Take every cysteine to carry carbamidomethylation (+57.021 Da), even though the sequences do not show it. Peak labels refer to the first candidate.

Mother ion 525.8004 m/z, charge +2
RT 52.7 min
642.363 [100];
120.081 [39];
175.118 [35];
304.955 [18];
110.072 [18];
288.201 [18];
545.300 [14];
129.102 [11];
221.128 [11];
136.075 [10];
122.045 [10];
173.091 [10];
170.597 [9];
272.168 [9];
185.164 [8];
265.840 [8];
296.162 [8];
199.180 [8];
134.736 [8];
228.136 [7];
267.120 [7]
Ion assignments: y1 (175.118) | y2 (288.201) | y5 (545.300)
Suggested sequence: (pyro)-QALLPGAELR
Certainty: 99%
Mods: cyclisation to pyroglutamate on the N-terminus
Monoisotopic mass: 1049.5869 Da
Mass error: -0.7 ppm
Intensity explained: 18%
Bonds covered: 3 of 9
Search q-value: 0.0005
Precursor neutral mass: 1049.586 Da
Order not fixed by the main ion series: Q1-P5, G6-E8

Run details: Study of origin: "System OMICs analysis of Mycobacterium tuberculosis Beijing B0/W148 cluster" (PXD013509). The sample originates from Mycobacterium tuberculosis. Conditions of this sample: material: cells; medium: Middlebrook 7H9 with OADC; extract: whole-cell lysate, in-gel trypsin digest. Digestion was done with trypsin. Tandem mass spectra were obtained on Q Exactive.